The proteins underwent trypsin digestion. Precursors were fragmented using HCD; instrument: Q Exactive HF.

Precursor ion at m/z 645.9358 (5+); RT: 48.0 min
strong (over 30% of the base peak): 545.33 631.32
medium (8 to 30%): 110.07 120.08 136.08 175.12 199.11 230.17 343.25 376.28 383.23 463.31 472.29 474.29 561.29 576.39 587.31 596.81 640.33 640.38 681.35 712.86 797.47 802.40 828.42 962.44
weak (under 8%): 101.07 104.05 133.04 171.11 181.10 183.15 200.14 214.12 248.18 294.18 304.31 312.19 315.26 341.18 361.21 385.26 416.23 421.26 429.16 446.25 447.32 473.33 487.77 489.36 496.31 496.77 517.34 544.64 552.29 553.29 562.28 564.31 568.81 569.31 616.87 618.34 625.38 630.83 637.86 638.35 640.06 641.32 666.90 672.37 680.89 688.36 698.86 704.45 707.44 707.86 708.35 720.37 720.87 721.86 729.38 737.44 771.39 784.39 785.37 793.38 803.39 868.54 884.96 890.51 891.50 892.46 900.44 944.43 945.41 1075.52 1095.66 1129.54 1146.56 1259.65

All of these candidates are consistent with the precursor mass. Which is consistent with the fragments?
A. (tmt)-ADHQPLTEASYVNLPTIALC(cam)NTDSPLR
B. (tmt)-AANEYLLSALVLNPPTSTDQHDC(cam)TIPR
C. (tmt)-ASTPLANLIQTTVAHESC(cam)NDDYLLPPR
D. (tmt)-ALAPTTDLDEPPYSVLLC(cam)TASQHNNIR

Answer: A ((tmt)-ADHQPLTEASYVNLPTIALC(cam)NTDSPLR).

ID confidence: firm
Fragment annotation: 175.12 (y(1)+), 385.26 (y(3)+), 472.29 (y(4)+), 587.31 (y(5)+), 688.36 (y(6)+), 802.40 (y(7)+), 962.44 (y(8)+), 1075.52 (y(9)+), 1146.56 (y(10)+), 1259.65 (y(11)+), 729.38 (y(13)++), 416.23 (b(2)+), 553.29 (b(3)+), 681.35 (b(4)+), 341.18 (b(4)++), 446.25 (b(6)++), 496.77 (b(7)++), 561.29 (b(8)++), 596.81 (b(9)++), 640.33 (b(10)++), 721.86 (b(11)++), 771.39 (b(12)++), 828.42 (b(13)++), 884.96 (b(14)++), 569.31 (y(5)-H2O+), 784.39 (y(7)-H2O+), 944.43 (y(8)-H2O+), 945.41 (y(8)-NH3+), 1129.54 (y(10)-NH3+), 720.37 (y(13)-H2O++), 720.87 (y(13)-NH3++), 487.77 (b(7)-H2O++), 552.29 (b(8)-H2O++), 631.32 (b(10)-H2O++), 712.86 (b(11)-H2O++), 171.11 (int(PT-CO)), 181.10 (int(PT-H2O)), 199.11 (int(PT)), 214.12 (int(VN)), 294.18 (int(PLT-H2O)), 312.19 (int(PLT)), 383.23 (int(PTIA)), 496.31 (int(PTIAL)), 101.07 (imm. Q), 110.07 (imm. H), 133.04 (imm. C(cam)), 136.08 (imm. Y), 230.17 (intact tag)
Likely also present: (tmt)-IPLLSDLNHQISK(tmt), charge 3, m/z 646.06; its peaks: 376.28 (y(1)+), 463.31 (y(2)+), 576.39 (y(3)+), 704.45 (y(4)+), 868.54 (b(6)+), 1095.66 (b(8)+)